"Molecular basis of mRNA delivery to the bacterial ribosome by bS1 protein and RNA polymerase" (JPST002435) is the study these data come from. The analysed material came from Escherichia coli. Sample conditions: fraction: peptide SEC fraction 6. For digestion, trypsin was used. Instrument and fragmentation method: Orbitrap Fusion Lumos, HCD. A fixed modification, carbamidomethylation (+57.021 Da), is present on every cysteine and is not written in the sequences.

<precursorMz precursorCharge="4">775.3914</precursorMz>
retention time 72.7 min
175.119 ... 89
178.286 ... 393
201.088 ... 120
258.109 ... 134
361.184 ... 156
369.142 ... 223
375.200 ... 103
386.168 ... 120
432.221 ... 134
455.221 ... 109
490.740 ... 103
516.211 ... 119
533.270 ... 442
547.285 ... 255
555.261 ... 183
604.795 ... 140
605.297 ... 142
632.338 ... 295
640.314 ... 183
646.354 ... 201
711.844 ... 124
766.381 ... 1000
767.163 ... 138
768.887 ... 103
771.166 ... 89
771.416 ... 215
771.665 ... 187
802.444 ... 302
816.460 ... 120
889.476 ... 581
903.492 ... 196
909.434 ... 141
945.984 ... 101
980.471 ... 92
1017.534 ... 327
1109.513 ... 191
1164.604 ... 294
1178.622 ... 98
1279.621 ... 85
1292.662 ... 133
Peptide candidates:
1. HEIISEAEAEVAE[Methyl]IQE[Methyl]QFQSGLVTAGER (90%)
Chemical formula: C133H212N36O49; Monoisotopic mass: 3097.5204 Da; Precursor error: +5.2 ppm; Backbone bonds with an ion: 16 of 27; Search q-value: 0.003; Protein's organism: Escherichia coli; Precursor neutral mass: 3097.536 Da; Order not shown by the fragments: H1-E8, I14-E16, G21-L22, G26-E27
Interpreted peaks:
889.476,y9+
533.270,y5+
1017.534,y10+
802.444,y8+
632.338,y6+
1164.604,y11+
1109.513,b10+
555.261,b10++
640.314,b12++
361.184,y3+
605.297,b11++ isotope
909.434,b8+
604.795,b11++
258.109,internal AGE
432.221,y4+
1292.662,y12+
711.844,b13++
201.088,internal EA
455.221,b8++
490.740,b9++
945.984,y17++
980.471,b9+
175.119,y1+
1279.621,b12+